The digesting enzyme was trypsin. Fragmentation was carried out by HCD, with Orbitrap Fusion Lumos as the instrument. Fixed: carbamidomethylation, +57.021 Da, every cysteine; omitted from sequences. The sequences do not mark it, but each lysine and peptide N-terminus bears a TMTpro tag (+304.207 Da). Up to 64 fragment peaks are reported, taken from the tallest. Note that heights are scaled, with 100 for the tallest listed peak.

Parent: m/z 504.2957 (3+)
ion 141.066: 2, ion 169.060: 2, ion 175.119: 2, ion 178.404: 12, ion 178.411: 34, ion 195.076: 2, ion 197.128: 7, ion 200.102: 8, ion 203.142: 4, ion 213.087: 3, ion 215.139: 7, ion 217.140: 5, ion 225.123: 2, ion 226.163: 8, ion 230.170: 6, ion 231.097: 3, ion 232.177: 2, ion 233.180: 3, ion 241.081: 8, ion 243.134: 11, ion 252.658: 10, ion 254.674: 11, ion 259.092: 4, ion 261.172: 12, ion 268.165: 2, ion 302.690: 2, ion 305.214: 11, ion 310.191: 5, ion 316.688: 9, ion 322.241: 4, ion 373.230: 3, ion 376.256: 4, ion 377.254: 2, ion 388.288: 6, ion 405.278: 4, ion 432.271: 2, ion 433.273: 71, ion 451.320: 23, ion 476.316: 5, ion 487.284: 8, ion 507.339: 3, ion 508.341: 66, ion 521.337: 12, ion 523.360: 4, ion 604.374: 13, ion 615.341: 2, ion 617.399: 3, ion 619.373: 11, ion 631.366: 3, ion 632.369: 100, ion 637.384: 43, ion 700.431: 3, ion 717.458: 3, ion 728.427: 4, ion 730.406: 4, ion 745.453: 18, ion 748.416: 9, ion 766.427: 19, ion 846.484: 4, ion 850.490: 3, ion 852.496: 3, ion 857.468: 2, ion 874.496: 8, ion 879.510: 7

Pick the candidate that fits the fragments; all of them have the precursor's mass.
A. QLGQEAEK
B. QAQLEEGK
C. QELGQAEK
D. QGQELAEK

QAQLEEGK, listed as B. Series b and y, matched ions: 3 for A, 11 for B, 3 for C and 3 for D.

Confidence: 0.98
Annotation: int(AQ) at 200.10, int(LE-CO) at 215.14, int(LE-H2O) at 225.12, y1++ at 226.16, int(EE-CO) at 231.10, int(EE-H2O) at 241.08, int(LE) at 243.13, y2++ at 254.67, int(EE) at 259.09, whole tag at 305.21, y3-H2O++ at 310.19, a1 at 405.28, b1 at 433.27, y1 at 451.32, a2 at 476.32, b2-NH3 at 487.28, y2 at 508.34, a3 at 604.37, b3-NH3 at 615.34, y3-H2O at 619.37, b3 at 632.37, y3 at 637.38, a4 at 717.46, b4-NH3 at 728.43, b4 at 745.45, y4-H2O at 748.42, y4 at 766.43, b5-NH3 at 857.47, b5 at 874.50, y5 at 879.51